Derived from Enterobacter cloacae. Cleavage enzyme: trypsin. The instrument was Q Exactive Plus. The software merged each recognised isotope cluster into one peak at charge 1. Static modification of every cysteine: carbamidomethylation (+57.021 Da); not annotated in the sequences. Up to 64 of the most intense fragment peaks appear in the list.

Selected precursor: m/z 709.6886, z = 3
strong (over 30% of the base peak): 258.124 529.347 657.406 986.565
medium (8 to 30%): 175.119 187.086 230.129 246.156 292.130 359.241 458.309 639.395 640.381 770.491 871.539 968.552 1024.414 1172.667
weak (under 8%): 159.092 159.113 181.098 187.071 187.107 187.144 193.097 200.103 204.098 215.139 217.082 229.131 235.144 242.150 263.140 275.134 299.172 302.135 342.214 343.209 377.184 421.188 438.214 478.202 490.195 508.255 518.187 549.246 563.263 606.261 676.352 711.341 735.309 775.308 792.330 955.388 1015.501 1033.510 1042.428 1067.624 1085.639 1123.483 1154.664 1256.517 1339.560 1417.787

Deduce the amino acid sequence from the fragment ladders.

Precursor m/z 709.6886 at 3+ works out to 2126.044 Da neutral mass.

y series, reading in from the C-terminus, initial value water plus a proton (19.018):
y1 175.119: +156.101 = R
y2 246.156: +71.037 = A
y3 359.241: +113.085 = L/I
y4 458.309: +99.068 = V
y5 529.347: +71.038 = A
y6 657.406: +128.059 = Q
y7 770.491: +113.085 = L/I
y8 871.539: +101.048 = T
y9 986.565: +115.026 = D
y10 1085.639: +99.074 = V
y11 1172.667: +87.028 = S
Delta mass, final y ion to intact peptide (MH+): 954.38 = a gap, left open

b ions in order from the N-terminus, measured from a proton (1.007):
b2 258.124: +257.117 = a gap that could be A + W, or E + Q
b3 421.188: +163.064 = Y
b4 549.246: +128.058 = Q
b? 735.309: +186.063 = a gap that could be W, or A + D, or E + G
b? 792.330: +57.021 = G
b? 955.388: +163.058 = Y
b? 1042.428: +87.040 = S
b? 1256.517: +214.089 = a gap that could be D + V

Result: <gap 257.117>YQ<gap 186.063>GYSVDTLQAVLAR, incomplete where a mass is shown. L is written for L/I.

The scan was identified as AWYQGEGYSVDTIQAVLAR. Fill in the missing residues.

257.117: AW, 257.116 by calculation
186.063: GE, 186.064 by calculation
Peptide mass: 2126.043 Da (calculated).

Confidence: 99%
Peak assignments: imm. W 159.092, int(SV-CO) 159.113, y1 175.119, int(GE) 187.071, int(SV) 187.107, int(TI-CO) 187.144, int(QA) 200.103, int(TI) 215.139, int(DT) 217.082, y2-NH3 229.131, a2 230.129, int(IQ) 242.150, y2 246.156, b2 258.124, int(YQ) 292.130, int(QAV) 299.172, int(SVD) 302.135, y3-NH3 342.214, y3 359.241, b3 421.188, y4 458.309, y5 529.347, b4 549.246, y6-NH3 640.381, y6 657.406, b6 735.309, y7 770.491, b7-NH3 775.308, b7 792.330, y8 871.539, b8 955.388, y9-H2O 968.552, y9 986.565, b9-H2O 1024.414, b9 1042.428, y10-H2O 1067.624, y10 1085.639, b10-H2O 1123.483, y11-H2O 1154.664, y11 1172.667, b11 1256.517, b12-H2O 1339.560